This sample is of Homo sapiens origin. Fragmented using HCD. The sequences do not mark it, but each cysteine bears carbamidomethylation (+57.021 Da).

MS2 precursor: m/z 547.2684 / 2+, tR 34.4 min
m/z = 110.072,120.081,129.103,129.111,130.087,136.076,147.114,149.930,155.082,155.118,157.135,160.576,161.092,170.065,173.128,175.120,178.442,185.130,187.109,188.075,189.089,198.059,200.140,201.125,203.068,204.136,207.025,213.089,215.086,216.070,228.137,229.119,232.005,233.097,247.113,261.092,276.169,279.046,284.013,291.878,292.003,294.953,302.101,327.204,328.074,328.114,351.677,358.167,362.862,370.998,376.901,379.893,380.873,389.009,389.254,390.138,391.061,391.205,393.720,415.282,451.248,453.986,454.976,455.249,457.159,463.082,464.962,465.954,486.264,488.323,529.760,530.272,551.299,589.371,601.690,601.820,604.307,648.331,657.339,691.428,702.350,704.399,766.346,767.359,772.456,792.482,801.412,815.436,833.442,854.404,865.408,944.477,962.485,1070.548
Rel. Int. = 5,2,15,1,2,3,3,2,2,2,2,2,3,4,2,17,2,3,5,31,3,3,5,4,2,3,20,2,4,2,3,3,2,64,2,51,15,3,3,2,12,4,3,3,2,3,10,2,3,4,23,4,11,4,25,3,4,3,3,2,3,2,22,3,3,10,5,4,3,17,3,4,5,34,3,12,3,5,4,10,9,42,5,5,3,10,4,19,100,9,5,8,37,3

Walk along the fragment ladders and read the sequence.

The precursor ion at m/z 547.2684 carries charge 2+, so its neutral mass is 1092.522 Da.

y-ion ladder, read starting at the C-terminus, from H2O plus a proton (19.018):
y1 175.120: +156.102 = R
y2 276.169: +101.049 = T
y3 389.254: +113.085 = L/I
y4 488.323: +99.069 = V
y5 589.371: +101.048 = T
y6 704.399: +115.028 = D
y7 833.442: +129.043 = E
y8 962.485: +129.043 = E
From the last y ion to the intact peptide (MH+): 131.04 = M

b series, N-terminal residue first, counted from a proton (1.007):
b2 261.092: +260.085 = maybe E + M; order not shown
b3 390.138: +129.046 = E

With a calculated mass of 1092.512 Da, MEEDTVLTR is the matched peptide. The masses do not tell L from I, so that choice is not read from the ladders.

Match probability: 0.99
Marked peaks:
m/z 833.44: y7
m/z 233.10: a2
m/z 261.09: b2
m/z 704.40: y6
m/z 962.49: y8
m/z 589.37: y5
m/z 389.25: y3
m/z 815.44: y7-H2O
m/z 488.32: y4
m/z 175.12: y1
m/z 276.17: y2
m/z 944.48: y8-H2O
m/z 201.13: internal TV
m/z 390.14: b3
m/z 173.13: internal TV-CO